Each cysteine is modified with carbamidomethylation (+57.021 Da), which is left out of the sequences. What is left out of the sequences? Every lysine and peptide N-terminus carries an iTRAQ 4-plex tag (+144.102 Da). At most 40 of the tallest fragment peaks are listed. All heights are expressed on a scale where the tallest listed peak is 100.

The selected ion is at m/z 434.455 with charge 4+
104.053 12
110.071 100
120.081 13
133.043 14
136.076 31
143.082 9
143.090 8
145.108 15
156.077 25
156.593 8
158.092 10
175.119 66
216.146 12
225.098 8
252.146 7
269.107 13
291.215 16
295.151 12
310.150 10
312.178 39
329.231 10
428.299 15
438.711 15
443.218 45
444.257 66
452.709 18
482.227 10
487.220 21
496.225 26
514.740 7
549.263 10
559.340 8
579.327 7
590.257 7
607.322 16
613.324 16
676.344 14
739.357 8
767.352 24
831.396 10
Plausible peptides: {"ALDYCHSMGIMHR": "very high, 99%"}
Chemical formula: C70[13C]3H115N22[15N]O20S3
Backbone bonds with an ion: 12 of 12
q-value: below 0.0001
Order not shown by the fragments: none
Assignments: 175.119 y1; 312.178 y2; 156.593 y2(2+); 443.218 y3; 613.324 y5; 831.396 y7; 216.146 b1; 329.231 b2; 444.257 b3; 607.322 b4; 767.352 b5; 452.709 b6(2+); 496.225 b7(2+); 590.257 b9(2+); 158.092 y1-NH3; 295.151 y2-NH3; 487.220 b7-H2O(2+); 579.327 a4; 739.357 a5; 225.098 int. HS; 269.107 int. MH; 104.053 imm M; 110.071 imm H; 133.043 imm C(cam); 136.076 imm Y; 145.108 whole tag

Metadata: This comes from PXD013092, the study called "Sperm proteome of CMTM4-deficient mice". Taxon: Mus musculus. Experimental condition: material: sperm; itraq mix: Cmtm4 knockout and wild type. The proteins had been digested by trypsin. The data come from Q Exactive.